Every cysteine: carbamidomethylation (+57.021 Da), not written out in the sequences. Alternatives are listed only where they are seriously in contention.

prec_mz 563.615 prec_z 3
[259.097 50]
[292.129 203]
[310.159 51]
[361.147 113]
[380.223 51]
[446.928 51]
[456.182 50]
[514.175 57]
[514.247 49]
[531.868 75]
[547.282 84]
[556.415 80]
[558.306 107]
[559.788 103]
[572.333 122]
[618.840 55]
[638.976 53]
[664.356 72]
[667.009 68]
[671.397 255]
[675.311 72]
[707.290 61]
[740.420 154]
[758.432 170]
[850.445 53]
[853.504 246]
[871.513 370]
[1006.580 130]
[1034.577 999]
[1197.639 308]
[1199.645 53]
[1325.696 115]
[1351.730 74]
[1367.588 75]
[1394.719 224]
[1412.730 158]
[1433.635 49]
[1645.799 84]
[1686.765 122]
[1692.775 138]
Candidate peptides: {"LAHHLVSLYYQSEE": "secure, 99%"}
Monoisotopic mass: 1687.8206 Da; Explained intensity: 64%; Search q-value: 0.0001; Taxon: Mus musculus; Neutral mass: 1687.823 Da
Matched peaks: {"int. YQ": 292.129, "b5": 572.333, "b6": 671.397, "b7-18": 740.420, "b7": 758.432, "b8-18": 853.504, "b8": 871.513, "a9": 1006.580, "b9": 1034.577, "b10": 1197.639, "b11": 1325.696, "b12-18": 1394.719, "b12": 1412.730}

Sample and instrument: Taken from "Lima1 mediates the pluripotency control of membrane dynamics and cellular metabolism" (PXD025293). Organism of origin: Mus musculus. Recorded for this sample: treatment: proximity-dependent biotinylation of Lima1 interactors; extract: anti-biotin antibody enrichment of biotinylated peptides. The proteins had been digested by trypsin. The instrument in this experiment was timsTOF Pro. The software merged each recognised isotope cluster into one peak at charge 1.